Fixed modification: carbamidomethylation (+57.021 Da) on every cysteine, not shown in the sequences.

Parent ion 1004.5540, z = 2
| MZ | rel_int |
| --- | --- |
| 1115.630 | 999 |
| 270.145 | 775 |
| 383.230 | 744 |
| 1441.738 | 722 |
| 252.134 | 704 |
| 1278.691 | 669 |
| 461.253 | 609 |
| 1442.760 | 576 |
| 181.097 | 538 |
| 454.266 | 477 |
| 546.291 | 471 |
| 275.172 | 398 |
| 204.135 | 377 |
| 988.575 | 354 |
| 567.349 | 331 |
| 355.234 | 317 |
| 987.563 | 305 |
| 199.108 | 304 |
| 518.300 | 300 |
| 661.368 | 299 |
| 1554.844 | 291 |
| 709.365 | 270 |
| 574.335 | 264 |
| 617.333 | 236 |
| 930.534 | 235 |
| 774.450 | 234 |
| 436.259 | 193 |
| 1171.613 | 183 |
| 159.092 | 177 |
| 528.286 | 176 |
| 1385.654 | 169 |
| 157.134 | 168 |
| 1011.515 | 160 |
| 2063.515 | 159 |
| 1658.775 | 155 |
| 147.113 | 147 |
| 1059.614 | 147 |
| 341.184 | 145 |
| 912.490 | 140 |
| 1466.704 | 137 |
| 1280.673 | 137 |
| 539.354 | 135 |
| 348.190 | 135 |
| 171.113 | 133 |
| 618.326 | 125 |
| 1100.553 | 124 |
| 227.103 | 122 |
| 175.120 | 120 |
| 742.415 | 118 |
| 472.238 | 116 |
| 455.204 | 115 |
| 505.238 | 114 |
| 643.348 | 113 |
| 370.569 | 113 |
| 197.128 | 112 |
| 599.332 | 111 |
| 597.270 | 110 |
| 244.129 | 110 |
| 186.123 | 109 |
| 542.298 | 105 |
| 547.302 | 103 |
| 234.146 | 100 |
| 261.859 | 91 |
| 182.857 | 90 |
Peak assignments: 147.113 = y1 +K, 204.135 = y2 +G, 275.172 = y3 +A, 461.253 = y4 +W, 574.335 = y5 +L, 661.368 = y6 +S, 774.450 = y7 +L, 930.534 = y9 +GV, 987.563 = y10 +G, 1115.630 = y12 +GA, 1278.691 = y13 +Y, 1441.738 = y14 +Y, 1554.844 = y15 +L, 912.490 = y18++ +PTA, 383.230 = b4, 454.266 = b5 +A, 567.349 = b6 +L, 186.123 = y2-H2O, 643.348 = y6-H2O, 436.259 = b5-H2O, 157.134 = a2, 355.234 = a4, 539.354 = a6, 171.113 = int(PT-CO), 181.097 = int(PT-H2O), 199.108 = int(PT), 252.134 = int(PTA-H2O), 270.145 = int(PTA), 348.190 = int(ALY), 546.291 = int(PTALY), 159.092 = imm. W, 988.575 = y10 iso1
Peptide call: ALPTALYYGAGGVLSLWAGK - near certain, 99%
PTMs: none; Chemical formula: C96H146N22O25; Error: +5.2 ppm; Bond coverage: 15 of 19; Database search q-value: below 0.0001

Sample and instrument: The protein sample was treated with trypsin for digestion. Ions fragmented via HCD.